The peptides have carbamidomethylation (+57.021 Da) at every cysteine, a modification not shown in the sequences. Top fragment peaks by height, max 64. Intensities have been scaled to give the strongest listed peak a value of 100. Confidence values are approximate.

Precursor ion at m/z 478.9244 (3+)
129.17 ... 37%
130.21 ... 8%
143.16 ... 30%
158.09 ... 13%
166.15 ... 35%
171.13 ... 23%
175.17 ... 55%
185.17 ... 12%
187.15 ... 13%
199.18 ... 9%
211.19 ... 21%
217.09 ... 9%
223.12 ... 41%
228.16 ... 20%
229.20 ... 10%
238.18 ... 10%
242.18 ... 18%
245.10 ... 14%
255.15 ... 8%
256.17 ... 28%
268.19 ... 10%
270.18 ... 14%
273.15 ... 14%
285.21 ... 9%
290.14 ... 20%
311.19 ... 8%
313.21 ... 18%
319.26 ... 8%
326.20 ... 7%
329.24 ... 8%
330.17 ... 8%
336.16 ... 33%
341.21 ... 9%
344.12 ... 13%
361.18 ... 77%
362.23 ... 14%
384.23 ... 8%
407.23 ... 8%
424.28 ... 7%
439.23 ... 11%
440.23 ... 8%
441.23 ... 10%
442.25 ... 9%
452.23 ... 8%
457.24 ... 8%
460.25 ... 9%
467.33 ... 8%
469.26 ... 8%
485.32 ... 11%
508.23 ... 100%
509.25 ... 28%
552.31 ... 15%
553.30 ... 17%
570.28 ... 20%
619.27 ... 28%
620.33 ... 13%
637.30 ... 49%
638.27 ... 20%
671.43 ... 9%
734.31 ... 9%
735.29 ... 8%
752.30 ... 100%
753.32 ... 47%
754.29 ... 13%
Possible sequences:
1) IKVQTLDEFADR (prob. 98%)
PTMs: none; Molecular formula: C63H103N17O21; Monoisotopic mass: 1433.7514 Da; Error: -0.1 ppm; Explained intensity: 58%; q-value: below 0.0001; Organism: Trichodesmium erythraeum; Neutral mass: 1433.751 Da; Order not fixed by the main ion series: I1-K2
Annotated peaks:
129.17 ... 37% <unassigned>
130.21 ... 8% <unassigned>
143.16 ... 30% <unassigned>
158.09 ... 13% <y1-NH3>
166.15 ... 35% <unassigned>
171.13 ... 23% <b3(2+)>
175.17 ... 55% <y1>
185.17 ... 12% <unassigned>
187.15 ... 13% <unassigned>
199.18 ... 9% <unassigned>
211.19 ... 21% <unassigned>
217.09 ... 9% <unassigned>
223.12 ... 41% <unassigned>
228.16 ... 20% <unassigned>
229.20 ... 10% <unassigned>
238.18 ... 10% <unassigned>
242.18 ... 18% <b2>
245.10 ... 14% <unassigned>
255.15 ... 8% <unassigned>
256.17 ... 28% <unassigned>
268.19 ... 10% <unassigned>
270.18 ... 14% <unassigned>
273.15 ... 14% <y2-NH3>
285.21 ... 9% <unassigned>
290.14 ... 20% <y2>
311.19 ... 8% <unassigned>
313.21 ... 18% <a3>
319.26 ... 8% <y5(2+)>
326.20 ... 7% <unassigned>
329.24 ... 8% <unassigned>
330.17 ... 8% <unassigned>
336.16 ... 33% <unassigned>
341.21 ... 9% <b3>
344.12 ... 13% <y3-NH3>
361.18 ... 77% <y3>
362.23 ... 14% <y3 M+1>
384.23 ... 8% <unassigned>
407.23 ... 8% <unassigned>
424.28 ... 7% <y7-H2O(2+)>
439.23 ... 11% <unassigned>
440.23 ... 8% <unassigned>
441.23 ... 10% <unassigned>
442.25 ... 9% <unassigned>
452.23 ... 8% <b4-NH3>
457.24 ... 8% <unassigned>
460.25 ... 9% <unassigned>
467.33 ... 8% <unassigned>
469.26 ... 8% <b4>
485.32 ... 11% <unassigned>
508.23 ... 100% <y4>
509.25 ... 28% <y4 M+1>
552.31 ... 15% <b5-H2O>
553.30 ... 17% <b5-NH3>
570.28 ... 20% <b5>
619.27 ... 28% <y5-H2O>
620.33 ... 13% <y5-H2O M+1>
637.30 ... 49% <y5>
638.27 ... 20% <y5 M+1>
671.43 ... 9% <unassigned>
734.31 ... 9% <unassigned>
735.29 ... 8% <unassigned>
752.30 ... 100% <y6>
753.32 ... 47% <y6 M+1>
754.29 ... 13% <unassigned>

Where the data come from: The specimen is from Trichodesmium erythraeum IMS101. Experimental condition: strain: IMS101. Protein cleavage by trypsin. The instrument was Orbitrap Fusion. Expect fragment mass errors of up to 0.5 m/z.